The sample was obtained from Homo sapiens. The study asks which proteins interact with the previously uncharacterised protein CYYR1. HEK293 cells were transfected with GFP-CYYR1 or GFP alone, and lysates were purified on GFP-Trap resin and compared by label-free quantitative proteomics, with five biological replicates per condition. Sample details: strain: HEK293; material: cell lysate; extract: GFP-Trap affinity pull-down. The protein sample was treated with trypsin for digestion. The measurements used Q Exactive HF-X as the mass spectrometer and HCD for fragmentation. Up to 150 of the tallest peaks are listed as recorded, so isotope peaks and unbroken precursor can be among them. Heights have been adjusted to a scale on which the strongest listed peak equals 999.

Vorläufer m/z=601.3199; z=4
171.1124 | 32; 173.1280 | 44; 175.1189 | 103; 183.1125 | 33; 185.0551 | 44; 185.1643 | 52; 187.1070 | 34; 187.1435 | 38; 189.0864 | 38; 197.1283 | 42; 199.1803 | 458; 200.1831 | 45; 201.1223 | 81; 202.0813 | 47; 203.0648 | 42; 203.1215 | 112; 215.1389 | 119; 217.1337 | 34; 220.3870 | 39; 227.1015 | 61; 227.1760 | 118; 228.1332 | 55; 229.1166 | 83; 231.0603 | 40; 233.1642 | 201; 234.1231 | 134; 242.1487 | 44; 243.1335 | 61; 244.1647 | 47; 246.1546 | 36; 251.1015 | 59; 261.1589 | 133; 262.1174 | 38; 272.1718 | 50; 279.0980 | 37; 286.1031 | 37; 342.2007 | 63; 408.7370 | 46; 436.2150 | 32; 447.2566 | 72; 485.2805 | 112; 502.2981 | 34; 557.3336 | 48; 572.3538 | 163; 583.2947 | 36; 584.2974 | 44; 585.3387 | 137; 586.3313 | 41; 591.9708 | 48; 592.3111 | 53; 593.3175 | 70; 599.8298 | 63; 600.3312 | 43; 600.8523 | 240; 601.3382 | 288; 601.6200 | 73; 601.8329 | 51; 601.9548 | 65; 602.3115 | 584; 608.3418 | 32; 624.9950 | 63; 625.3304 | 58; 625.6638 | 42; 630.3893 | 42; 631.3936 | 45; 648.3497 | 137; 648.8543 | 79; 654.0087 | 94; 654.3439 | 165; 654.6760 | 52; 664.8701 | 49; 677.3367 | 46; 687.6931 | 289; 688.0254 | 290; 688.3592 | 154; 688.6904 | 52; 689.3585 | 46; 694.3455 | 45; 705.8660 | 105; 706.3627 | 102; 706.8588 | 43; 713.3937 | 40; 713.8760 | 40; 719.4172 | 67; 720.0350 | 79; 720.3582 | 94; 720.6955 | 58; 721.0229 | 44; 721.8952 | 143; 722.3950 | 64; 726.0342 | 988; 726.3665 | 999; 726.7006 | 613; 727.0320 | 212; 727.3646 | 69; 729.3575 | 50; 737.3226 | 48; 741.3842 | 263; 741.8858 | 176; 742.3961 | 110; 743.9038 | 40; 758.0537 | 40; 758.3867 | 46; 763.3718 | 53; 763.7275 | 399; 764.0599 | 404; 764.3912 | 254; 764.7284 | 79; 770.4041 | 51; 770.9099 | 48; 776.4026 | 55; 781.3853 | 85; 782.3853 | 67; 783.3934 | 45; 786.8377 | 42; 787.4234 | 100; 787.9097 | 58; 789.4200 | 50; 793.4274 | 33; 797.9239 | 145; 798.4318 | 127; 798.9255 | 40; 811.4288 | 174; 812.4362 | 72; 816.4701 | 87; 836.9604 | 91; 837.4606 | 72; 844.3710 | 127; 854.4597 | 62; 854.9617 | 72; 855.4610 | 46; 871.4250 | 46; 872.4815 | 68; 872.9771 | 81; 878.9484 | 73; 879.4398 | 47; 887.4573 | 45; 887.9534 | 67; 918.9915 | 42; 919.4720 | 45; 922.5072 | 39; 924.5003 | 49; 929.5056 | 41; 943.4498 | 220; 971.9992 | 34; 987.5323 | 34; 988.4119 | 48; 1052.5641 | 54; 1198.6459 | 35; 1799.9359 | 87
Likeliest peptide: ILDTSVAYVRGEENLAGWRPR
Conf.: 0.99
Elemental formula: C106H168N32O32
Mass error: +0.1 ppm
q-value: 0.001
From protein: Kinesin-like protein KIF1B (KIF1B, O60333)
Protein's organism: Homo sapiens
Stretches of unproven order: A7-Y8, V9-E13, N14-R19
Peaks accounted for: 175.1189 (y1), 199.1803 (a2), 200.1831 (a2 13C), 227.1760 (b2), 242.1487 (int. LAG), 272.1718 (y2), 342.2007 (b3), 485.2805 (y8++), 591.9708 (y15+++), 624.9950 (y16+++), 625.3304 (y16+++ 13C), 625.6638 (y16+++ 13C2), 654.0087 (y17+++), 654.3439 (y5-NH3), 687.6931 (y18+++), 688.0254 (y18+++ 13C), 688.3592 (y18+++ 13C2), 688.6904 (y18+++ 13C3), 726.0342 (y19+++), 726.3665 (y19+++ 13C), 726.7006 (y19+++ 13C2), 727.0320 (y19+++ 13C3), 763.7275 (y20+++), 764.0599 (y20+++ 13C), 764.3912 (y20+++ 13C2), 764.7284 (y20+++ 13C3), 770.4041 (y13++), 770.9099 (y13++ 13C), 878.9484 (y15-NH3++), 887.4573 (y15++), 887.9534 (y15++ 13C), 971.9992 (y17-NH3++)